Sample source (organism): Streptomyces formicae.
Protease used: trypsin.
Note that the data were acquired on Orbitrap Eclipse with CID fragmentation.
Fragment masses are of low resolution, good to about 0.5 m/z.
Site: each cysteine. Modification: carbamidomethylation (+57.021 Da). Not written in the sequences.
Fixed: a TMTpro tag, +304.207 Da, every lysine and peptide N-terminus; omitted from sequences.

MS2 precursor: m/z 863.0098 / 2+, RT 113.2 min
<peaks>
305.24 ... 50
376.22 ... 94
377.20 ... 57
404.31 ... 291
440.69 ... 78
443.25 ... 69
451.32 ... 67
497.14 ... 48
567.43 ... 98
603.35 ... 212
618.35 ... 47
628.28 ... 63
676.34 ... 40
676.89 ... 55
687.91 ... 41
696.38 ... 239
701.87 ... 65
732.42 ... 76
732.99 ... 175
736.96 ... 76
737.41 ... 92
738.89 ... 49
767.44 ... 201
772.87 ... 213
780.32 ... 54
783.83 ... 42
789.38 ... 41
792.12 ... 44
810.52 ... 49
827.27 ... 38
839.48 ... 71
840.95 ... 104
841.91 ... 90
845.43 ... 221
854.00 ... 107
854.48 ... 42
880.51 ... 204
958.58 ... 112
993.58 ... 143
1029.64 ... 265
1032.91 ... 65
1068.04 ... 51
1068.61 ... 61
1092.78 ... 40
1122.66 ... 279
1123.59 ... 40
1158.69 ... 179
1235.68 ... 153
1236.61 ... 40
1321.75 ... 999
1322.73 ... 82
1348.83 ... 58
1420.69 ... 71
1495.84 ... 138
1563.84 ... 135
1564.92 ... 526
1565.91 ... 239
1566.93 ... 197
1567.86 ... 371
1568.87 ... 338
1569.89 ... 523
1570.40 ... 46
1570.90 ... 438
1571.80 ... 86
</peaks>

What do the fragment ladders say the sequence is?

Since the precursor at m/z 863.0098 has charge 2+, its neutral mass is 1724.005 Da.

y ladder, starting at 19.018 for water plus a proton, read from the C-terminus:
y 377.20: +358.18 = a gap (residues unknown)
y 603.35: +226.15 = possibly E + P, or L/I + L/I (order not shown)
y 732.42: +129.07 = E
y 845.43: +113.01 = L/I
y 958.58: +113.15 = L/I
y 1029.64: +71.06 = A
y 1158.69: +129.05 = E
y 1321.75: +163.06 = Y
Going from the last y ion to the whole peptide (MH+): 403.26 = V with the terminal +304.21

From the N-terminus, the b series, with one proton (1.007) as its origin:
b1 404.31: +403.30 = V with the terminal +304.21
b2 567.43: +163.12 = Y
b3 696.38: +128.95 = E
b4 767.44: +71.06 = A
b5 880.51: +113.07 = L/I
b6 993.58: +113.07 = L/I
b7 1122.66: +129.08 = E
b8 1235.68: +113.02 = L/I
b9 1348.83: +113.15 = L/I
The last b ion falls 358.17 short of MH+ minus water, which corresponds to a gap (residues unknown)

These singly charged ions give only part of the sequence: VYEALLELL[358.18]. Read L as L or I.

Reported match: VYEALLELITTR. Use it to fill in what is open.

358.18 = TTR (calculated 358.196)
Peptide mass: 1724.004 Da (calculated).

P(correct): 99%
Peak labels:
1321.75 y11
404.31 b1
1122.66 b7
1029.64 y9
696.38 b3
845.43 y7
603.35 y5
880.51 b5
767.44 b4
1158.69 y10
1235.68 b8
993.58 b6
958.58 y8
854.00 precursor-18(2+)
567.43 b2
376.22 a1
1322.73 y11 iso1
732.42 y6
1348.83 b9
377.20 y3
1123.59 b7 iso1
1236.61 b8 iso1